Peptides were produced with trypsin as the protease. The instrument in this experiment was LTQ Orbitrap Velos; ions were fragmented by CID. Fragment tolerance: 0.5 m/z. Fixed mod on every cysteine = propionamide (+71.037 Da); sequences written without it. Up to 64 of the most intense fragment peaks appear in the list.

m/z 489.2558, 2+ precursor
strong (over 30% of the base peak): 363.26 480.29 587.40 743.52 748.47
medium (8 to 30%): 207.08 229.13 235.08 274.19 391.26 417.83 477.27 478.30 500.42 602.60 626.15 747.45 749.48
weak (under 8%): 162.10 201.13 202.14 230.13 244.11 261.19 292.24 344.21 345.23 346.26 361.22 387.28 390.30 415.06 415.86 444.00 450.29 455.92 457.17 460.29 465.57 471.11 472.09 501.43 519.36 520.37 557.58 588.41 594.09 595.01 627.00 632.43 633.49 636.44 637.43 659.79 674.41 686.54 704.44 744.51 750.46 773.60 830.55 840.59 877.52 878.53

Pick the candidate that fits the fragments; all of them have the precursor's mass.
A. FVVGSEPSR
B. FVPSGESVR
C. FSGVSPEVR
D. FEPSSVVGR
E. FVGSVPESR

The peptide is FSGVSPEVR (C). Series b and y, matched ions: 4 for A, 6 for B, 12 for C, 2 for D and 5 for E.

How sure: 99%
Peak annotations: 207.08 = a2, 235.08 = b2, 274.19 = b3-H2O or y2, 292.24 = b3, 363.26 = y7-H2O++ or a4, 391.26 = b4, 450.29 = a5, 460.29 = b5-H2O, 478.30 = b5, 480.29 = prec-H2O++, 500.42 = y4, 501.43 = y4 isotope, 587.40 = y5, 588.41 = y5 isotope, 686.54 = y6, 704.44 = b7, 743.52 = y7, 744.51 = y7 isotope, 830.55 = y8